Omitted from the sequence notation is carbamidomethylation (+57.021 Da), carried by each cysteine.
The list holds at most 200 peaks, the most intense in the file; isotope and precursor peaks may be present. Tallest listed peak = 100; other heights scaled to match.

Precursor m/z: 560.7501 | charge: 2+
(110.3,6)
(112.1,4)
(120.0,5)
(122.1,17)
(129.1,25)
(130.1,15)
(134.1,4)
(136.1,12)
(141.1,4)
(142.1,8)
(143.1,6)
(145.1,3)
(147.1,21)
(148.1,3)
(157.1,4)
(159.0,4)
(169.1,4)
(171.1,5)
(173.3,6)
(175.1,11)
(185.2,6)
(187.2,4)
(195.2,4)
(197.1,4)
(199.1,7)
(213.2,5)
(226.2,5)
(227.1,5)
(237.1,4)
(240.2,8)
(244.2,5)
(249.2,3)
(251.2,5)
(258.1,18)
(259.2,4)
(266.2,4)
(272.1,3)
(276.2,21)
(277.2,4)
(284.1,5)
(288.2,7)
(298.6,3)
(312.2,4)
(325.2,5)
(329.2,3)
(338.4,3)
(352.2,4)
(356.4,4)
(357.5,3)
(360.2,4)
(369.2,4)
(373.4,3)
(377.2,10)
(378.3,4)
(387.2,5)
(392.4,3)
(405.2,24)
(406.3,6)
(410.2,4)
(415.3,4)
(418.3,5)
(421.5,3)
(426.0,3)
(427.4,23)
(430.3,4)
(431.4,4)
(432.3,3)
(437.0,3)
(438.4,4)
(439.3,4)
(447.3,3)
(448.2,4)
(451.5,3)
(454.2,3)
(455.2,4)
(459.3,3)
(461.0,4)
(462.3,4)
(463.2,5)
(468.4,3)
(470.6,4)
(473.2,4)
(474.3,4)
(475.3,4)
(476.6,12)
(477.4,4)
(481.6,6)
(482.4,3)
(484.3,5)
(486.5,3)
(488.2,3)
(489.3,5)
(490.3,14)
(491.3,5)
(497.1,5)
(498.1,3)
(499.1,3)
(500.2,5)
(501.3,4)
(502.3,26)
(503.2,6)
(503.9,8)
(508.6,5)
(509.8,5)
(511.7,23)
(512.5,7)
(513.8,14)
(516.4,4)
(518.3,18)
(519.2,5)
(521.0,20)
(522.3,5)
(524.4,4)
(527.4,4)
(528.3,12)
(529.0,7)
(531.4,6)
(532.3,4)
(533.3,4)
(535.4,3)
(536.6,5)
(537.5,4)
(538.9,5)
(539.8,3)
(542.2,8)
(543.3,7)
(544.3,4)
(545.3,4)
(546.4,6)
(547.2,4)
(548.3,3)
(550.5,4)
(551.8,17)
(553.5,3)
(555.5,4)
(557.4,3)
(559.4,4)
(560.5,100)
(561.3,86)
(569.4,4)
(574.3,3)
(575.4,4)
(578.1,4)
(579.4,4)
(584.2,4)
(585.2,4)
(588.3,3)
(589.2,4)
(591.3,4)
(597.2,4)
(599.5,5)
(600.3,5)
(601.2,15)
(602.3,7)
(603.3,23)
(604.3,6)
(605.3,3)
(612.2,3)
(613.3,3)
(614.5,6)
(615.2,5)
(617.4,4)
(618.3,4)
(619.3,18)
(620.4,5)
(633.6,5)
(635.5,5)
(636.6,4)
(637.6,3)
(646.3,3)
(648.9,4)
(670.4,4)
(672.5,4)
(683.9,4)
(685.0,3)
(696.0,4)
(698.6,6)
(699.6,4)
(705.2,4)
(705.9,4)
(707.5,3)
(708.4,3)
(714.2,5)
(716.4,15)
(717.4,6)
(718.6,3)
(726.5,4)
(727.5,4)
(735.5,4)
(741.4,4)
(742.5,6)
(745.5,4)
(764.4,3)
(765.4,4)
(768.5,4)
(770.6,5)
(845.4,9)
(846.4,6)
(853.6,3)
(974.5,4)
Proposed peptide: S(+79.97)PLPGPSEEK
Reliability: 0.50
Also possible: SPLPGPS(+79.97)EEK (0.50)
The peaks do not settle the modification site.
Source protein: Chromatin assembly factor 1 subunit B (CHAF1B, Q13112) | Residues: 458-467 | Organism: Homo sapiens | Observed mass: 1119.486 Da
Interpreted peaks under the best match: 129.1 y1-H2O+ | 405.2 y3+ | 511.7 precursor-H3PO4++ | 147.1 y1+ | 276.2 y2+ | 551.8 precursor-H2O++ | 716.4 b7+ | 377.2 b4-H3PO4+ | 845.4 b8+ | 717.4 b7+ M+1 | 846.4 b8+ M+1 | 406.3 y3+ M+1 | 974.5 b9+ | 589.2 y5+ | 237.1 a2+ | 646.3 y6+

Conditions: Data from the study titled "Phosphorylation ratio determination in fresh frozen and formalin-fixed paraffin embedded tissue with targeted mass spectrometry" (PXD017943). The sample analysed here came from Homo sapiens. The mass spectrometer was Orbitrap Fusion Lumos. Low-resolution MS/MS; allow 0.5 m/z on fragment masses.